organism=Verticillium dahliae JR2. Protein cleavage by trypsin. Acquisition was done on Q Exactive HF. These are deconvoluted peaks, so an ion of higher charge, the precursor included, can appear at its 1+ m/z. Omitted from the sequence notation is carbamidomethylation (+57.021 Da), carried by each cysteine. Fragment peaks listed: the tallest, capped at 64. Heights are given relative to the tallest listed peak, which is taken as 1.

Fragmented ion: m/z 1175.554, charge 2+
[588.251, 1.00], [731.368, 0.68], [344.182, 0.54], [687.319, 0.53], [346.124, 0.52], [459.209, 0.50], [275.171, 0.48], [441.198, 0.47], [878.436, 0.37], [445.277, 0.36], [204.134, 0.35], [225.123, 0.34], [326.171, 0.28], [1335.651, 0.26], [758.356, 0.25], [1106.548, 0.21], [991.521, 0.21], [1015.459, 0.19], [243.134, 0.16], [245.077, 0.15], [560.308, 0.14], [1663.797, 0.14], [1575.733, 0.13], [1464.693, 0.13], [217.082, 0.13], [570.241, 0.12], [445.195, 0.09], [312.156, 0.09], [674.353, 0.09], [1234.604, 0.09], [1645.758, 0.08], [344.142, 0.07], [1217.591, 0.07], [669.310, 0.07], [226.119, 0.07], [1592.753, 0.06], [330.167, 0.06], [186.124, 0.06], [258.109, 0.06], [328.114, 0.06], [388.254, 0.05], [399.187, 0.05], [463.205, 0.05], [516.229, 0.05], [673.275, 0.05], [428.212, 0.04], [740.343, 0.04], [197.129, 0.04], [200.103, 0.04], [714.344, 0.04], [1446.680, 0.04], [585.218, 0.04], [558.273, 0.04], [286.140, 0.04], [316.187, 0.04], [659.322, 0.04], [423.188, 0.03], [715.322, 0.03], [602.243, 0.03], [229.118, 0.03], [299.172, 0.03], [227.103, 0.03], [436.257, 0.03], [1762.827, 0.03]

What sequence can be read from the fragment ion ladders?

With m/z 1175.554 and charge 2+, the precursor has a neutral mass of 2349.093 Da.

We read the y series from the C-terminus, starting from water plus a proton (19.018):
y2 204.134: +185.116 = maybe G + K; order not shown
y3 275.171: +71.037 = A
y4 388.254: +113.083 = L/I
y5 445.277: +57.023 = G
y6 560.308: +115.031 = D
y7 674.353: +114.045 = N
y8 731.368: +57.015 = G
y9 878.436: +147.068 = F
y10 991.521: +113.085 = L/I
y11 1106.548: +115.027 = D
y12 1234.604: +128.056 = Q
y13 1335.651: +101.047 = T
y14 1464.693: +129.042 = E
y15 1592.753: +128.060 = Q
y16 1663.797: +71.044 = A
Beyond the last y ion, up to the whole peptide (MH+): 686.30 = a gap, not read here

Stepping through the b ions from the N-terminus, beginning from a proton (1.007):
b2 243.134: +242.127 = maybe E + L/I, or K + N; order not shown
b3 344.182: +101.048 = T
b4 459.209: +115.027 = D
b5 588.251: +129.042 = E
b6 687.319: +99.068 = V
b7 758.356: +71.037 = A
b9 1015.459: +257.103 = maybe A + W, or C(+57.02) + P, or E + Q; order not shown

That gives (242.127 Da)TDEVAQETQDLFGNDGLA(185.116 Da); these steps do not settle the rest. L stands for leucine or isoleucine, which have the same mass.

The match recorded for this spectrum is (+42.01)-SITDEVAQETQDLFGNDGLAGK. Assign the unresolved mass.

(+42.01)-SI weighs 242.127, for the gap of 242.127.
GK weighs 185.116, for the gap of 185.116.
The peptide's calculated mass is 2349.097 Da.

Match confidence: secure, 99%
Assignments:
m/z 588.251: b5+
m/z 731.368: y8+
m/z 344.182: b3+
m/z 687.319: b6+
m/z 346.124: internal-TDE
m/z 459.209: b4+
m/z 275.171: y3+
m/z 441.198: b4-H2O+
m/z 878.436: y9+
m/z 445.277: y5+
m/z 204.134: y2+
m/z 225.123: b2-H2O+
m/z 326.171: b3-H2O+
m/z 1335.651: y13+
m/z 758.356: b7+
m/z 1106.548: y11+
m/z 991.521: y10+
m/z 1015.459: b9+
m/z 243.134: b2+
m/z 245.077: internal-DE
m/z 560.308: y6+
m/z 1663.797: y16+
m/z 1575.733: y15-NH3+
m/z 1464.693: y14+
m/z 217.082: internal-TD
m/z 570.241: b5-H2O+
m/z 445.195: internal-TDEV
m/z 312.156: internal-ITD-H2O
m/z 674.353: y7+
m/z 1234.604: y12+
m/z 669.310: b6-H2O+
m/z 1592.753: y15+
m/z 330.167: internal-ITD
m/z 186.124: y2-H2O+
m/z 258.109: internal-QE
m/z 328.114: internal-TDE-H2O
m/z 388.254: y4+
m/z 428.212: internal-EVAQ
m/z 740.343: b7-H2O+
m/z 200.103: internal-AQ
m/z 714.344: y8-NH3+
m/z 1446.680: y14-H2O+
m/z 286.140: internal-DGL
m/z 316.187: a3+
m/z 659.322: y13-H2O++
m/z 229.118: internal-EV
m/z 299.172: internal-VAQ